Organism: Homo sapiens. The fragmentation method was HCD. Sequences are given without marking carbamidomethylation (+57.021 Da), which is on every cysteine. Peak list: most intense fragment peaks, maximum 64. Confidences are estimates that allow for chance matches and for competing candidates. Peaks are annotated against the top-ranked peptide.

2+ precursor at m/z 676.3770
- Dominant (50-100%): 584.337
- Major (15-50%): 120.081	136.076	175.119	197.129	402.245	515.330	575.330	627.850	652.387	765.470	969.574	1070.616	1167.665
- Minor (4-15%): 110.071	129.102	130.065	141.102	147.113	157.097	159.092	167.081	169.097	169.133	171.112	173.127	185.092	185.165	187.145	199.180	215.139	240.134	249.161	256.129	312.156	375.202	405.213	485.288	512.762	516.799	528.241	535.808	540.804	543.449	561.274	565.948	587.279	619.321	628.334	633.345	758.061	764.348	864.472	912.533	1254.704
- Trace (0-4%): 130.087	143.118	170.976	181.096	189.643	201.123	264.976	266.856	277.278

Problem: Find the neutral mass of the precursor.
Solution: The neutral mass is 1350.739 Da, from (m/z − 1.00728) × 2.

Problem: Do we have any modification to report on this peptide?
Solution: The answer is no.

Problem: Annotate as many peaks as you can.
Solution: 584.337 = y11++; 120.081 = imm(F); 652.387 = y6; 969.574 = y9; 627.850 = y12++; 765.470 = y7; 175.119 = y1; 1070.616 = y10; 1167.665 = y11; 575.330 = y11-H2O++; 515.330 = y5; 402.245 = y4; 535.808 = y10++; 485.288 = y9++; 185.092 = b2; 1254.704 = y12; 157.097 = a2; 110.071 = imm(H); 167.081 = b2-H2O; 912.533 = y8; 171.112 = int(LG); 587.279 = b6; 256.129 = int(PTG); 143.118 = int(LG-CO)

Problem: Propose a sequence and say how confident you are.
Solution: PSPTGFLHLGGLR
Probability correct: 0.99

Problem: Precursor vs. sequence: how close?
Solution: The theoretical value, m/z 676.3777, yields a relative error of -1.0 ppm.

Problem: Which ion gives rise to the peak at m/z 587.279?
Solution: At m/z 587.279 the ion is b6, which denotes the first 6 residues (PSPTGF), charge 1+.

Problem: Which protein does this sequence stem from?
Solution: Nondiscriminating glutamyl-tRNA synthetase EARS2, mitochondrial (EARS2, Q5JPH6), residues 43 to 55.